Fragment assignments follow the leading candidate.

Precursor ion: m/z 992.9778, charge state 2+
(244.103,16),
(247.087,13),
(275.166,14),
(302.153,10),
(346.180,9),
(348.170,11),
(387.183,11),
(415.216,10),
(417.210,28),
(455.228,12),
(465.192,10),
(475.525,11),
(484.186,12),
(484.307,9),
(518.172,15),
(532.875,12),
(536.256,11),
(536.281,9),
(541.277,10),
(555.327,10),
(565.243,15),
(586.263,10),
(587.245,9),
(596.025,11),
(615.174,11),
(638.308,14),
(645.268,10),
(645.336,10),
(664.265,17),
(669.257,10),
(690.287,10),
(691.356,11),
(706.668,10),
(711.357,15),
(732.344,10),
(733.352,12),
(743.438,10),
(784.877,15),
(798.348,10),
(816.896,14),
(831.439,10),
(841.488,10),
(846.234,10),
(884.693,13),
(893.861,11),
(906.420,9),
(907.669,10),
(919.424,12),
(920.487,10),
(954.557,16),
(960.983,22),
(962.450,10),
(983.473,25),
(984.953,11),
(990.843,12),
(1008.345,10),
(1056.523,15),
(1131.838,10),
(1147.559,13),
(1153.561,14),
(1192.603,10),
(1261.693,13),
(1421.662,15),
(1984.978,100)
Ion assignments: [(638.31, "y6"), (541.28, "y10^2"), (711.36, "y14^2"), (784.88, "y15^2"), (346.18, "b3"), (732.34, "b7"), (387.18, "y4-NH3"), (960.98, "precursor-CH4SO^2")]
Peptide: M[Oxidation]VVAM[Oxidation]PATAVSWAAYEAGK
Probability correct: 0.90
PTMs: oxidation on M1 and oxidation on M5
Bonds covered: 6 of 18
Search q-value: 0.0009
From protein: Uncharacterized mitochondrial carrier C8C9.12c (SPAC8C9.12c, O14281)
Location: 273-291
Residues whose order the peaks leave open: M1-V3, P6-A7, T8-A9, V10-A13, A14-K19

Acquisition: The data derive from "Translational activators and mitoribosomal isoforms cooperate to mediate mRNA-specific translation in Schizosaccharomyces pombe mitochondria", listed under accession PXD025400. Organism(s): Schizosaccharomyces pombe 927. Digestion was done with trypsin. Measured on timsTOF Pro.